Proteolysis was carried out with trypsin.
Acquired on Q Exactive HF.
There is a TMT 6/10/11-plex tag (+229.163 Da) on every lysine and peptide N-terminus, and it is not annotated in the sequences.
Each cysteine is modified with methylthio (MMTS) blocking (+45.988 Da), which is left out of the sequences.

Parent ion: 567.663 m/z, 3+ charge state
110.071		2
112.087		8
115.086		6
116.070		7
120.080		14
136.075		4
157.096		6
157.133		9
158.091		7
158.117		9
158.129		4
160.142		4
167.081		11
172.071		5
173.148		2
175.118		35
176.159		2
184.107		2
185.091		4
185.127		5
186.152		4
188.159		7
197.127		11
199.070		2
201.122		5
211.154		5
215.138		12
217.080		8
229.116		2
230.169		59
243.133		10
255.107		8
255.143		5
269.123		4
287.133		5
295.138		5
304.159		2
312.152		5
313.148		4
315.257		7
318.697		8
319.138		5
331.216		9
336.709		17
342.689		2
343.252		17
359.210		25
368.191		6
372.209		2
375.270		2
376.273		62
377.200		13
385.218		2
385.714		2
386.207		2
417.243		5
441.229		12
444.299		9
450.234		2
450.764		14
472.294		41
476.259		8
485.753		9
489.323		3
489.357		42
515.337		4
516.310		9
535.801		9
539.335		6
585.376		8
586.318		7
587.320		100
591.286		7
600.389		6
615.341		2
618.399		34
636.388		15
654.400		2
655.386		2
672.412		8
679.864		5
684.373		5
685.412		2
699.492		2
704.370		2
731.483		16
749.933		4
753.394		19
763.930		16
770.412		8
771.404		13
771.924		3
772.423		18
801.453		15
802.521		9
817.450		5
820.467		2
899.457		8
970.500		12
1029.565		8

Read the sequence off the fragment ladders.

The precursor at m/z 567.663, charge 3+, has a neutral mass of 1699.967 Da.

Series: y; read from: C-terminus; start: water plus a proton (19.018):
y1 376.273: +357.255 = K(+229.16)
y2 489.357: +113.084 = L/I
y3 618.399: +129.042 = E
y4 731.483: +113.084 = L/I
y5 802.521: +71.038 = A
Spacing between the final y ion and MH+: 898.45 = a gap that this step does not resolve

The b series is read from the N-terminus and starts from a proton (1.007):
b1 359.210: +358.203 = E with the terminal +229.16
b2 472.294: +113.084 = L/I
b3 587.320: +115.026 = D
b4 684.373: +97.053 = P
b5 771.404: +87.031 = S
b6 899.457: +128.053 = Q
b7 970.500: +71.043 = A

The peptide that matches is ELDPSQALEIK, with a calculated mass of 1699.976 Da. The mass differences alone cannot distinguish L from I.

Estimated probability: 99%
Fragment matches: 157.096 = internal PS-28, 157.133 = internal AL-28, 167.081 = internal PS-18, 185.091 = internal PS, 185.127 = internal AL, 201.122 = internal LD-28, 215.138 = internal LE-28, 229.116 = internal LD, 230.169 = whole tag, 243.133 = internal LE, 269.123 = internal SQA-18, 287.133 = internal SQA, 295.138 = internal PSQ-18, 313.148 = internal PSQ, 331.216 = a1, 359.210 = b1, 376.273 = y1, 444.299 = a2, 472.294 = b2, 489.357 = y2, 587.320 = b3, 600.389 = y3-18, 615.341 = y9^2+, 618.399 = y3, 684.373 = b4, 731.483 = y4, 753.394 = b5-18, 771.404 = b5, 802.521 = y5, 899.457 = b6, 970.500 = b7